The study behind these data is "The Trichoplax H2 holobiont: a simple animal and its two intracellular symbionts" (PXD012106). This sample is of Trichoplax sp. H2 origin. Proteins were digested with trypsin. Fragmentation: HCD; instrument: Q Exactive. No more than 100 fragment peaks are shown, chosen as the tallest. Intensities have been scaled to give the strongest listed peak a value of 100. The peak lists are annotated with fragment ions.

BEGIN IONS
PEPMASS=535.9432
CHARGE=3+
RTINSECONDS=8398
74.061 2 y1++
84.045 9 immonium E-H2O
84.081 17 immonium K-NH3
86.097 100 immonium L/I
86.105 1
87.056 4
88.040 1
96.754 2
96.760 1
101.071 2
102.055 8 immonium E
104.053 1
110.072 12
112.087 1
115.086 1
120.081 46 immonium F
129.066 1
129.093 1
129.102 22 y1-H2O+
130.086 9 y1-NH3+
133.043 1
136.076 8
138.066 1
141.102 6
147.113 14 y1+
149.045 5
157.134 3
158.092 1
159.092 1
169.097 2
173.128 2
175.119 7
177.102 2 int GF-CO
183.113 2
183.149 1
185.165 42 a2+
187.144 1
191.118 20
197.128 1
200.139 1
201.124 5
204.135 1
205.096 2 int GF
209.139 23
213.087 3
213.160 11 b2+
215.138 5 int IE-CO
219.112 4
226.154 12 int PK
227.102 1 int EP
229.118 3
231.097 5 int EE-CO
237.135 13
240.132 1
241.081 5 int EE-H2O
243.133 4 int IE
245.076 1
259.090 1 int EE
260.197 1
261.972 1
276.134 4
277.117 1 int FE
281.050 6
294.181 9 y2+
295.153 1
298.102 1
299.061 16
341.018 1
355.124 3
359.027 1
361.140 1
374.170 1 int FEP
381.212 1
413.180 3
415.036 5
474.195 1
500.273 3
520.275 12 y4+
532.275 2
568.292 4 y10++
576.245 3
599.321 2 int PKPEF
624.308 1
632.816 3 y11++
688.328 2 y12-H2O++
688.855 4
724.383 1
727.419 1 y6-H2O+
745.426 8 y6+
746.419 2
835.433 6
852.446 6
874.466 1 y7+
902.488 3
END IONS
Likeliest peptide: VIEEGGFEPKPEFK
Confidence: confident
Other possibilities: none in contention
Chemical formula: C75H112N16O23 | Theoretical neutral mass: 1604.8086 Da | Precursor mass error: -0.5 ppm | Share of listed intensity explained: 62% | Cleavages seen: 8 of 13 | Source protein: RNA helicase aquarius (TRIADDRAFT_30088, B3S6F3) | Precursor neutral mass: 1604.808 Da | Order taken from the database: V1-I2, G5-F7, P9-K10, P11-E12